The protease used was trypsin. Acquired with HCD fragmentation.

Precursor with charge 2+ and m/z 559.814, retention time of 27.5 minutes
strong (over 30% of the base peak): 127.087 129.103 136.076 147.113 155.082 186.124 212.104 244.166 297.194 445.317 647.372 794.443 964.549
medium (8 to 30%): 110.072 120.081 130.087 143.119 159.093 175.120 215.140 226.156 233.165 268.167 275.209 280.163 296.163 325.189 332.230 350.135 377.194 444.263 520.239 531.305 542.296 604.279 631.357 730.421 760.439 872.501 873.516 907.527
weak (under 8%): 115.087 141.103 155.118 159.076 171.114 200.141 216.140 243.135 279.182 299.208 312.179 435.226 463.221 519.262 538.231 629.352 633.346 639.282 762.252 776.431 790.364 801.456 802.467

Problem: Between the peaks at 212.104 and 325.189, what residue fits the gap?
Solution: That is a gap of 113.085, so it matches leucine or isoleucine (L/I) (residue mass 113.084).

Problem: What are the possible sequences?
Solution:
1) GPGLFSDIGKK [99%]

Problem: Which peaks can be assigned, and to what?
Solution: 147.113 -> y1; 275.209 -> y2; 332.230 -> y3; 445.317 -> y4; 647.372 -> y6; 794.443 -> y7; 907.527 -> y8; 964.549 -> y9; 531.305 -> y10 2+; 155.082 -> b2; 212.104 -> b3; 325.189 -> b4; 129.103 -> y1-H2O; 130.087 -> y1-NH3; 776.431 -> y7-H2O; 127.087 -> a2; 297.194 -> a4; 143.119 -> internal GL-CO; 171.114 -> internal GL; 186.124 -> internal GK; 268.167 -> internal PGL; 299.208 -> internal IGK; 350.135 -> internal FSD; 463.221 -> internal LFSD; 120.081 -> immonium F

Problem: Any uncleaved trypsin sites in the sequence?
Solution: The peptide has 1, after K10.

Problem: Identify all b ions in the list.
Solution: b2, b3 and b4.

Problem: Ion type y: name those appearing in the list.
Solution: y1, y2, y3, y4, y6, y7, y8, y9 and y10.

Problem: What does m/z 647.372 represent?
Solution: The peak at m/z 647.372 is y6: the last 6 residues (SDIGKK), charge 1+.